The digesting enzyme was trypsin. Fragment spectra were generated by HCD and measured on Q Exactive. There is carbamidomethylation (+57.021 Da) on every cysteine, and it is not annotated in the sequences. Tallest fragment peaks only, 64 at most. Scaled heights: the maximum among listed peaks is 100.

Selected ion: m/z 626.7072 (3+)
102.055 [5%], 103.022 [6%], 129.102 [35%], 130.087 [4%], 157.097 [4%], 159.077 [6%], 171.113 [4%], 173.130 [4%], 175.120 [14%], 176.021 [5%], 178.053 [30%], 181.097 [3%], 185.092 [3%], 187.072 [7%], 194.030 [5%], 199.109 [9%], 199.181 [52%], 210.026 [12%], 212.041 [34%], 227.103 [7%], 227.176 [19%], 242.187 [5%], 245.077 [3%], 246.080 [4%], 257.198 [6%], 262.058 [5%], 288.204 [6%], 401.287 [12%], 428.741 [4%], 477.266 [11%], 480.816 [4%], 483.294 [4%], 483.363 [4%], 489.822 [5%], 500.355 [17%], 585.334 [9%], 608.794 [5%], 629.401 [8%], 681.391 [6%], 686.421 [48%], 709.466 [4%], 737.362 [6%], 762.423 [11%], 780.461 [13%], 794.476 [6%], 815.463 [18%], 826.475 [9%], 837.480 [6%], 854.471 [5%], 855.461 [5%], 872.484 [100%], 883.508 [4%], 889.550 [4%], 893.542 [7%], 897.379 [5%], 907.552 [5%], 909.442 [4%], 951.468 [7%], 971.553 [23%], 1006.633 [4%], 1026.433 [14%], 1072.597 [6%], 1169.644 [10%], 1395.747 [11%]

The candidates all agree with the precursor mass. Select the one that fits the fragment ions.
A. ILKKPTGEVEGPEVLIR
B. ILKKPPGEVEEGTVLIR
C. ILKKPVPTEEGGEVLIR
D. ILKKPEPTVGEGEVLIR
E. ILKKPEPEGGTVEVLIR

Answer: D
b and y ions matched to peaks: 11 for A, 10 for B, 14 for C, 21 for D and 15 for E.

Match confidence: firm, 99%
Ion assignments:
175.120 y1
288.204 y2
401.287 y3
500.355 y4
629.401 y5
686.421 y6
815.463 y7
872.484 y8
971.553 y9
1072.597 y10
1169.644 y11
585.334 y11^2
1395.747 y13
762.423 y14^2
826.475 y15^2
227.176 b2
483.363 b4
242.187 b4^2
709.466 b6
907.552 b8
1006.633 b9
854.471 y8-H2O
855.461 y8-NH3
477.266 y9-H2O^2
889.550 b8-H2O
199.181 a2
129.102 int(VG-CO)
157.097 int(VG)
159.077 int(GE-CO)
171.113 int(PT-CO)
181.097 int(PT-H2O)
187.072 int(GE)
199.109 int(PT)
227.103 int(PE)
257.198 int(KK)
483.294 int(KKPE)
102.055 imm. E